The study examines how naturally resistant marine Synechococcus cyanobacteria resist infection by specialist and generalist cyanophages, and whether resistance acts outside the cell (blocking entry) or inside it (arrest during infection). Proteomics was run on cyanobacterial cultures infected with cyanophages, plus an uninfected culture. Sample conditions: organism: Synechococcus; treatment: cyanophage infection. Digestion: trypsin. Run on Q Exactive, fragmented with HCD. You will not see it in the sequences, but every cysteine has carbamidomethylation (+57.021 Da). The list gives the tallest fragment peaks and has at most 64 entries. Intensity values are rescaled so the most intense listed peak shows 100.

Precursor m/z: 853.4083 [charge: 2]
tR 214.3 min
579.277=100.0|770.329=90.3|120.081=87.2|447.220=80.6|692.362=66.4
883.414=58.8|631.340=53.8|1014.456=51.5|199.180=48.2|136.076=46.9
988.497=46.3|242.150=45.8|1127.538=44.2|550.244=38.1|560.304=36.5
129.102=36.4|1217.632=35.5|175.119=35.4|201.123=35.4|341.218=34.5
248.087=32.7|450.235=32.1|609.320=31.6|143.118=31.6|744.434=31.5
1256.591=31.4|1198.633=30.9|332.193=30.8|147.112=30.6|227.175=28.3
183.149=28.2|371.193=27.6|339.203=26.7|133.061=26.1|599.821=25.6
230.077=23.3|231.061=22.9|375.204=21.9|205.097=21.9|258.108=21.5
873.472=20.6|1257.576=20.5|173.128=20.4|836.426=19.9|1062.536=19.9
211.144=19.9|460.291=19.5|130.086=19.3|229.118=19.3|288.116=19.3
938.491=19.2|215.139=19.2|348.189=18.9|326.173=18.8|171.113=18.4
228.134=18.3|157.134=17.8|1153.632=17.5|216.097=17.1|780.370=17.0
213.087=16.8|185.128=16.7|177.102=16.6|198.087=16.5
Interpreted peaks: 129.102: y1-H2O+, 130.086: y1-NH3+, 136.076: Imm-Y, 147.112: y1+, 339.203: PLQ internal, 348.189: y3+, 371.193: LQE internal, 450.235: b4+, 550.244: y5+, 579.277: b5+, 692.362: b6+, 770.329: y7+, 883.414: y8+, 1014.456: y9+, 1127.538: y10+, 1256.591: y11+
Putative IDs:
  (pyro)-QPLQELMLGYSDSNK, 99%
Modifications: cyclisation to pyroglutamate on the N-terminus; Theoretical neutral mass: 1704.8029 Da; Backbone bonds with an ion: 8 of 14; Precursor neutral mass: 1704.802 Da